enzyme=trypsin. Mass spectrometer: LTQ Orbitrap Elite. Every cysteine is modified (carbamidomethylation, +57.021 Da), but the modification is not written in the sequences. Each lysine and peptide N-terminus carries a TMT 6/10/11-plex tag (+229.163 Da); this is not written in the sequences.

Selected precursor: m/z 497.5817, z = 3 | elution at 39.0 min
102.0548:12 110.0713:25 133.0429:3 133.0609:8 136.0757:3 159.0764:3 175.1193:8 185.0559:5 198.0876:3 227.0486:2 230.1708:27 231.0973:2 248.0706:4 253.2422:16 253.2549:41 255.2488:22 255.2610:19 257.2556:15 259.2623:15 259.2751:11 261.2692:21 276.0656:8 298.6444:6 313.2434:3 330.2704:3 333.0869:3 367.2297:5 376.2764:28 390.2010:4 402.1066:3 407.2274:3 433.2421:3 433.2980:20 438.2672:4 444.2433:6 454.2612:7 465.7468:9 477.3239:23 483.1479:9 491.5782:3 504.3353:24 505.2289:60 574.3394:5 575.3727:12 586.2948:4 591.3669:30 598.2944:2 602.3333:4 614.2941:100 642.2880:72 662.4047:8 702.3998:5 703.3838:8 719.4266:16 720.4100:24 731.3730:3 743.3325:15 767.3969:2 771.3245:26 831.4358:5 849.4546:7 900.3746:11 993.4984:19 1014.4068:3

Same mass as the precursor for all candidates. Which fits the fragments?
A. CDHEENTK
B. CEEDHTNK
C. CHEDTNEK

A, namely CDHEENTK.

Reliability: very high, 99%
Fragment ions: 102.0548 is immonium E, 110.0713 is immonium H, 133.0429 is immonium C(cam), 230.1708 is tag ion, 376.2764 is y1, 390.2010 is b1, 477.3239 is y2, 491.5782 is precursor-H2O+++, 505.2289 is b2, 574.3394 is y3-NH3, 591.3669 is y3, 614.2941 is a3, 642.2880 is b3, 702.3998 is y4-H2O, 703.3838 is y4-NH3, 720.4100 is y4, 743.3325 is a4, 771.3245 is b4, 831.4358 is y5-H2O, 849.4546 is y5, 900.3746 is b5, 1014.4068 is b6